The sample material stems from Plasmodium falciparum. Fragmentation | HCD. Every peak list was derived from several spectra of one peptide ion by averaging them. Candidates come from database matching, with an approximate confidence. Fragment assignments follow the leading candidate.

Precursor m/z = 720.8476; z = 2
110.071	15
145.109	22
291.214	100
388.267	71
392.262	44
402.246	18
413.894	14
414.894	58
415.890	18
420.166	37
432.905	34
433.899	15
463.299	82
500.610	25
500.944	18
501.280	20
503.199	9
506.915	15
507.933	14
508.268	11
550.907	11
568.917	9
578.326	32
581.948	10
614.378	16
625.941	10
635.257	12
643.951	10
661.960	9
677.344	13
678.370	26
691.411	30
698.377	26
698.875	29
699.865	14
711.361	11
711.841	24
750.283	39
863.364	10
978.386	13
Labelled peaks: y1 (291.21) | y3 (463.30) | y2 (392.26) | b5 (750.28) | b2 (420.17) | y4 (578.33) | y5 (691.41) | precursor-H2O++ (711.84) | cleaved tag (145.11) | b7 (978.39) | b4 (635.26) | b6 (863.36) | b3-H2O (503.20)
Peptide call: [+144.1021]-C[+57.0215]DTNDIDATK[+144.1021], probability 99%
Molecular formula: C52[13C]6H97N15[15N]2O23S; Theoretical neutral mass: 1439.6806 Da; Explained intensity: 46%; Order not fixed by the main ion series: C1-D2, T3-N4